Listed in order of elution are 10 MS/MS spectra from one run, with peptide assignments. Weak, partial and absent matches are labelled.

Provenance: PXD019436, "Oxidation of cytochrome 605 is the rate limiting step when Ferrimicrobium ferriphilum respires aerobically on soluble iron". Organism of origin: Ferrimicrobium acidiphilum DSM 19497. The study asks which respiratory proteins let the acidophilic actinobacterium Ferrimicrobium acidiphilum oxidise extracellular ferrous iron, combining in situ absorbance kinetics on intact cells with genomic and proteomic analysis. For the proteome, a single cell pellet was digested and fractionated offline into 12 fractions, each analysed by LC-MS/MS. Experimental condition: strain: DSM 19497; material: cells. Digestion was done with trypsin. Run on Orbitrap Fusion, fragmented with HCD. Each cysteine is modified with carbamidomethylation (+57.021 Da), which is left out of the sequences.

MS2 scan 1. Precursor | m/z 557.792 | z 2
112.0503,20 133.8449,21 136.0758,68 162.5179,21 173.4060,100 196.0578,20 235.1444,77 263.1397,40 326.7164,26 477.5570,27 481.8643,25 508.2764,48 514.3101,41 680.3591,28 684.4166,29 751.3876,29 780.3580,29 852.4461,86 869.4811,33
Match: VYTATAPYTK
Certainty: 0.90
Molecular formula: C52H79N11O16
Intensity explained: 49%
Peptide ends: one end was not made by the enzyme
Order not shown by the fragments: V1-Y2, T5-A6, P7-K10
Annotation: 136.0758: immonium Y, 235.1444: a2, 263.1397: b2, 508.2764: y4, 680.3591: y6, 751.3876: y7, 852.4461: y8

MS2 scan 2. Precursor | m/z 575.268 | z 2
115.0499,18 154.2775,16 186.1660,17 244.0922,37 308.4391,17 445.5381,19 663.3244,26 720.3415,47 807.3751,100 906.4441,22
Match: GGEVSGSGSAWR
Certainty: 0.90
Molecular formula: C47H72N16O18
Intensity explained: 78%
Protein's organism: Ferrimicrobium acidiphilum
Peptide ends: one end was not made by the enzyme
Order not shown by the fragments: S7-R12
Annotation: 115.0499: b2, 244.0922: b3, 663.3244: y6, 720.3415: y7, 807.3751: y8, 906.4441: y9

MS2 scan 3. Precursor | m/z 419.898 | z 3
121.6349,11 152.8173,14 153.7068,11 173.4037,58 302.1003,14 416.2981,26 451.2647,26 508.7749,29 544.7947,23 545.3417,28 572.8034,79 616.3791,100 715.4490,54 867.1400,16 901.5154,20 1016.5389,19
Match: QLEGDVATGVRL
Certainty: 0.90
Molecular formula: C53H92N16O19
Intensity explained: 46%
Protein's organism: Ferrimicrobium acidiphilum
Peptide ends: one end was not made by the enzyme
Order not shown by the fragments: Q1-L2, E3-D5, T8-L12
Annotation: 302.1003: int(EGD), 508.7749: y10^2, 545.3417: y5, 616.3791: y6, 715.4490: y7, 1016.5389: y10

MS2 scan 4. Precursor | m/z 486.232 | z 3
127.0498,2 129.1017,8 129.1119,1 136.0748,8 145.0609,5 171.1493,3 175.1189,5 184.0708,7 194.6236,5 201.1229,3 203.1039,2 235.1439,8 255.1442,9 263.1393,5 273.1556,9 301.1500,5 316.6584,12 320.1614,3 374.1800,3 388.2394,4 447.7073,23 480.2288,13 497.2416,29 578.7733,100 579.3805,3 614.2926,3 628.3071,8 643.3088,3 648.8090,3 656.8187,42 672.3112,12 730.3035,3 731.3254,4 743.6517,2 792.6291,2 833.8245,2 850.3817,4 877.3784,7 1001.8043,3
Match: GSGVYVFDEDGRR
Certainty: 0.99
Molecular formula: C62H93N19O22
Intensity explained: 81%
Protein's organism: Ferrimicrobium acidiphilum
Peptide ends: one end was not made by the enzyme
Order not shown by the fragments: G1-S2, F7-D8, E9-D10, G11-R12
Annotation: 127.0498: b2-H2O, 129.1119: immonium R, 136.0748: immonium Y, 145.0609: b2, 175.1189: y1, 184.0708: b3-H2O, 194.6236: y3^2, 235.1439: int(VY-CO), 263.1393: int(VY), 273.1556: a4, 301.1500: b4, 316.6584: y5^2, 320.1614: int(GVY), 388.2394: y3, 447.7073: y7^2, 480.2288: precursor-H2O^3, 497.2416: y8^2, 578.7733: y9^2, 628.3071: y10^2, 656.8187: y11^2, 877.3784: y7-NH3

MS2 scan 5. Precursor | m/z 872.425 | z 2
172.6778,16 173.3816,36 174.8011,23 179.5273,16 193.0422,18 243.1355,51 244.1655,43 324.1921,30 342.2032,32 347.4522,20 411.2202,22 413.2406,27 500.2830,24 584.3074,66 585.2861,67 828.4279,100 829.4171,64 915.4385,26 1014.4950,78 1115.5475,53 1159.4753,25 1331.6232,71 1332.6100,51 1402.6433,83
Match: ELVASETGQPFPQ[+0.9840]DPK
Certainty: 0.50
Next best: ELVASETGQ[+0.9840]PFPQDPK, probability 0.40
The fragments leave the site open.
Protein's organism: Ferrimicrobium acidiphilum
Annotation (best match): 243.1355: b2, 244.1655: y2, 324.1921: b3-H2O, 342.2032: b3, 413.2406: b4, 585.2861: y5, 829.4171: y7, 915.4385: b9, 1014.4950: y9, 1115.5475: y10, 1331.6232: y12, 1402.6433: y13

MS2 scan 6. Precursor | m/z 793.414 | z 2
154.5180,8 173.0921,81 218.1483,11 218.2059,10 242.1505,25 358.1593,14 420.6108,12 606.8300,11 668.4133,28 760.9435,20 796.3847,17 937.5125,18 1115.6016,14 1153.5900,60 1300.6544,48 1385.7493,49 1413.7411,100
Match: RVLVAEPGDSEFLPG
Certainty: 0.90
Molecular formula: C71H112N18O23
Intensity explained: 73%
Protein's organism: Ferrimicrobium acidiphilum
Peptide ends: one end was not made by the enzyme
Order not shown by the fragments: R1-E6, P7-D9, S10-E11, P14-G15
Annotation: 173.0921: y2, 668.4133: b6, 937.5125: b9, 1153.5900: b11, 1300.6544: b12, 1385.7493: a13, 1413.7411: b13

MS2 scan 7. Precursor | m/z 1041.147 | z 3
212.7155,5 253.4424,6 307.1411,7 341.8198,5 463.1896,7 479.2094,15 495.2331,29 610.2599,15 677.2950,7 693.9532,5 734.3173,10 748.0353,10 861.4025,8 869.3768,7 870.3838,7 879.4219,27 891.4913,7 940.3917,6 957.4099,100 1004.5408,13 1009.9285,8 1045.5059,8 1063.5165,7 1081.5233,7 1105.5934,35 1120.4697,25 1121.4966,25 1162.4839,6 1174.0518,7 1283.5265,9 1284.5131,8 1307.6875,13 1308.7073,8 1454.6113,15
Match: LLPPFATTYTPSYSGAGGGYYPSYDPNGHA
Certainty: 0.90
Molecular formula: C145H197N33O45
Intensity explained: 55%
Protein's organism: Ferrimicrobium acidiphilum
Peptide ends: one end was not made by the enzyme
Order not shown by the fragments: L1-Y9, P11-A16, P22-Y24, P26-A30
Annotation: 479.2094: y9^2, 495.2331: y5, 610.2599: y6, 940.3917: y9-NH3, 957.4099: y9, 1004.5408: b9, 1105.5934: b10, 1120.4697: y10, 1283.5265: y11, 1454.6113: y14

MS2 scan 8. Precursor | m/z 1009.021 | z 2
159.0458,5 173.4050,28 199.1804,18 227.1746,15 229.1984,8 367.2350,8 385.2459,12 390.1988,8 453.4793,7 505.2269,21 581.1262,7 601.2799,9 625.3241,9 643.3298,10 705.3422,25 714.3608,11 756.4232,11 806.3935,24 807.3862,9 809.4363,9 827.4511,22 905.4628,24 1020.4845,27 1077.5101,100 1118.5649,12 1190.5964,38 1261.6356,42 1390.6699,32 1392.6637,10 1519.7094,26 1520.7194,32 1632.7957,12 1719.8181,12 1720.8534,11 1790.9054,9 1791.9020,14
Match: LIASLEEALGN[+0.9840]VTSLDQDK
Certainty: 0.99
Molecular formula: C86H145N21O34
Intensity explained: 78%
Protein's organism: Ferrimicrobium acidiphilum
Order not shown by the fragments: S14-L15, Q17-K19
Annotation: 199.1804: a2, 227.1746: b2, 367.2350: b4-H2O, 385.2459: b4, 390.1988: y3, 505.2269: y4, 601.2799: y5-NH3, 705.3422: y6, 756.4232: b7, 806.3935: y7, 809.4363: b8-H2O, 827.4511: b8, 905.4628: y8, 1020.4845: y9, 1077.5101: y10, 1190.5964: y11, 1261.6356: y12, 1390.6699: y13, 1519.7094: y14, 1520.7194: y14 iso1, 1632.7957: y15, 1719.8181: y16

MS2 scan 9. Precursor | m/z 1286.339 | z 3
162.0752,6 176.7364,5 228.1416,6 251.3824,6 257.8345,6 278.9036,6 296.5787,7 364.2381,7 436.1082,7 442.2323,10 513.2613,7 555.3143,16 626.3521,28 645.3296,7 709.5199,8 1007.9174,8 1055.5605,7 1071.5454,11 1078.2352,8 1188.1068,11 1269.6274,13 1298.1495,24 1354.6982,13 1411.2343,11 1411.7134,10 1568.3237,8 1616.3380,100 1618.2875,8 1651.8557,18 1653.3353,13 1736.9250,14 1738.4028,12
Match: AAELGLAPLAEIIGYGQVAGPDTSLLHQPSNAIN[+0.9840]DALR
Certainty: 0.40
Next best: AAELGLAPLAEIIGYGQVAGPDTSLLHQPSN[+0.9840]AINDALR, probability 0.40
The fragments leave the site open.
Annotation (best match): 364.2381: int(LLH), 442.2323: b5, 555.3143: b6, 626.3521: b7, 1071.5454: y10, 1188.1068: y23^2, 1269.6274: y24^2, 1298.1495: y25^2, 1354.6982: y26^2, 1411.2343: y27^2, 1616.3380: y31^2, 1651.8557: y32^2, 1736.9250: y34^2

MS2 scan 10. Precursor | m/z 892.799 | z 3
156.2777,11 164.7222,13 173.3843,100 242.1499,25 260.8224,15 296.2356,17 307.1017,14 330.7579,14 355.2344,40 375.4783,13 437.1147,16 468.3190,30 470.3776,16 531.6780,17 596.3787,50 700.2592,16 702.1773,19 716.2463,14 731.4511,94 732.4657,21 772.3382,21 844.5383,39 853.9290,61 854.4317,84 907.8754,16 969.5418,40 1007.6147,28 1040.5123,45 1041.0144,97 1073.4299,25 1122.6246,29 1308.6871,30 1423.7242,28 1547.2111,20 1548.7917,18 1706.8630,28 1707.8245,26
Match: LQLLQPFEPWDGEDYLGLAVLMK with an M+1 precursor
Certainty: 0.99
Molecular formula: C126H191N27O35S
Intensity explained: 62%
Protein's organism: Ferrimicrobium acidiphilum
Order not shown by the fragments: L1-Q2, P6-E8, P9-W10, G12-E13, D14-Y15, G17-K23
Annotation: 242.1499: b2, 355.2344: b3, 468.3190: b4, 596.3787: b5, 700.2592: int(PWDGED), 731.4511: y7, 844.5383: y8, 853.9290: y15^2, 854.4317: y15^2 iso1, 969.5418: b8, 1040.5123: y18^2, 1041.0144: y18^2 iso1, 1122.6246: y10, 1308.6871: y12, 1423.7242: y13, 1706.8630: y15